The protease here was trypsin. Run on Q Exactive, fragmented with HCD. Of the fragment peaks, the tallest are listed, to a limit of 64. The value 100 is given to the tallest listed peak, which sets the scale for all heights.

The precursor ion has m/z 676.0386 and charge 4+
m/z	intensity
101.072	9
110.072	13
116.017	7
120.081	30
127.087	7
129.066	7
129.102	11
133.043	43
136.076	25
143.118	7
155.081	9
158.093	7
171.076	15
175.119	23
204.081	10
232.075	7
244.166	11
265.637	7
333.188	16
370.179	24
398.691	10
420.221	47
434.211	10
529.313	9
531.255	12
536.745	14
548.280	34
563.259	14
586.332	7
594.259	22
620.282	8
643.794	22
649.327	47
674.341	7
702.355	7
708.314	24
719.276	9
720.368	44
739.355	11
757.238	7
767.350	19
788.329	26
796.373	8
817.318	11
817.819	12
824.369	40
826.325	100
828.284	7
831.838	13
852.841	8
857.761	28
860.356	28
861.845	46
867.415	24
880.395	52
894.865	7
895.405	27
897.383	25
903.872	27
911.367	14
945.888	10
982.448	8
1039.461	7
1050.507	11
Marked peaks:
y1+ +R 175.12
y3+ +GT 333.19
y4+ +S 420.22
y5+ +Q 548.28
y6+ +T 649.33
y7+ +A 720.37
y8+ +C[Carbamidomethyl] 880.40
y10+ +AV 1050.51
y11++ +D[Cation:Na] 594.26
y12++ +V 643.79
y13++ +E 708.31
y14++ +C[Carbamidomethyl] 788.33
y15++ +S 831.84
y16++ +G 860.36
y17++ +S 903.87
b2+ +AG 129.07
b5+ +YRD 563.26
b6+ +G 620.28
b7+ +F 767.35
b8+ +G 824.37
b9+ +A 895.41
b10+ +S 982.45
b11+ +G 1039.46
b16++ 826.33
b17++ +A 861.85
y1-NH3+ 158.09
y5-NH3+ 531.26
y5-H2O++ 265.64
y7-H2O+ 702.36
y17-H2O++ 894.87
b16-H2O++ 817.32
b16-NH3++ 817.82
b17-H2O++ 852.84
a2+ 101.07
a7+ 739.36
a8+ 796.37
a9+ 867.42
C[Carbamidomethyl]A-CO internal 204.08
C[Carbamidomethyl]A internal 232.08
Imm-F 120.08
Imm-C(cam) 133.04
Imm-Y 136.08
What it could be:
1. AGYRDGFGASGSC[Carbamidomethyl]EVDAVC[Carbamidomethyl]ATQSGTR and a sodium ion in place of a proton (+21.982 Da), position not fixed by the fragments	90%